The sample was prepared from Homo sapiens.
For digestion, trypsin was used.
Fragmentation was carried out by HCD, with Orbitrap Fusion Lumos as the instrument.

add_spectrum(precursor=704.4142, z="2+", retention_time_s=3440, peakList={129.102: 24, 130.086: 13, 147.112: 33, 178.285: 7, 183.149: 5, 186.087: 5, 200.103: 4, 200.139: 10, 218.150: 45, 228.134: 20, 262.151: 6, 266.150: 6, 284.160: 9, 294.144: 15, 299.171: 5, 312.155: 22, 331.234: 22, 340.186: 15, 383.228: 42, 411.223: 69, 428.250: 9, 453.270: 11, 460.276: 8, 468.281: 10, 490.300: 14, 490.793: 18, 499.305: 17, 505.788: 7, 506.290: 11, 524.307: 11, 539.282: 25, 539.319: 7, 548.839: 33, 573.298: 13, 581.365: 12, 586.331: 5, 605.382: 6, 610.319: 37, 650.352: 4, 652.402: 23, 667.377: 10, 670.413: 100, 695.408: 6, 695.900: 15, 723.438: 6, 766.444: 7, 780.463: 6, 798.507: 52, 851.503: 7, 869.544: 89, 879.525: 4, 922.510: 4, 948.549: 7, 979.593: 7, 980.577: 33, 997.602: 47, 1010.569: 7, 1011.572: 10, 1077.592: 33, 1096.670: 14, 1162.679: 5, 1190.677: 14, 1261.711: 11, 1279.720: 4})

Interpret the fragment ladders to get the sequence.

Converting the precursor at m/z 704.4142 (2+) to neutral mass gives 1406.814 Da.

Series: y; read from: C-terminus; start: water plus a proton (19.018):
y1 147.112: +128.094 = K
y2 218.150: +71.038 = A
y3 331.234: +113.084 = L/I
y4 460.276: +129.042 = E
y6 670.413: +210.137 = possibly L/I + P (order not shown)
y7 798.507: +128.094 = K
y8 869.544: +71.037 = A
y9 997.602: +128.058 = Q
y10 1096.670: +99.068 = V
Remaining mass between the last y ion and MH+: 311.15 = a stretch of undetermined residues

Series: b; read from: N-terminus; start: a proton (1.007):
b(n) 312.155: +311.148 = a stretch of undetermined residues
b(n) 411.223: +99.068 = V
b(n) 539.282: +128.059 = Q
b(n) 610.319: +71.037 = A
b(n) 948.549: +338.230 = a stretch of undetermined residues
b(n) 1077.592: +129.043 = E
b(n) 1190.677: +113.085 = L/I
b(n) 1261.711: +71.034 = A
Spacing between the final b ion and MH+ minus water: 128.10 = K

What the steps support is [gap 311.148]VQAK[gap 210.137]ELAK; they leave the rest open. Leu and Ile weigh the same, so both are written L.

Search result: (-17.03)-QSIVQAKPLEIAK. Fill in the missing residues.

311.148 = (-17.03)-QSI (calculated 311.148)
210.137 = PL (calculated 210.137)
Calculated mass 1406.813 Da; observed 1406.814 Da.

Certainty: confident
Assignments: [(147.112, "y1 +K"), (218.150, "y2 +A"), (331.234, "y3 +I"), (460.276, "y4 +E"), (670.413, "y6 +PL"), (798.507, "y7 +K"), (869.544, "y8 +A"), (997.602, "y9 +Q"), (499.305, "y9(2+)"), (1096.670, "y10 +V"), (548.839, "y10(2+)"), (605.382, "y11(2+) +I"), (312.155, "b3 +(-17.03)-QSI"), (411.223, "b4 +V"), (539.282, "b5 +Q"), (610.319, "b6 +A"), (948.549, "b9 +KPL"), (1077.592, "b10 +E"), (1190.677, "b11 +I"), (1261.711, "b12 +A"), (129.102, "y1-18"), (130.086, "y1-17"), (200.139, "y2-18"), (652.402, "y6-18"), (979.593, "y9-18"), (980.577, "y9-17"), (490.300, "y9-18(2+)"), (490.793, "y9-17(2+)"), (294.144, "b3-18"), (284.160, "a3"), (383.228, "a4"), (1162.679, "a11"), (695.408, "parent-18(2+)"), (695.900, "parent-17(2+)"), (200.103, "internal QA"), (228.134, "internal VQ"), (299.171, "internal VQA"), (340.186, "internal PLE"), (428.250, "internal SIVQ"), (453.270, "internal PLEI"), (468.281, "internal KPLE"), (524.307, "internal PLEIA")]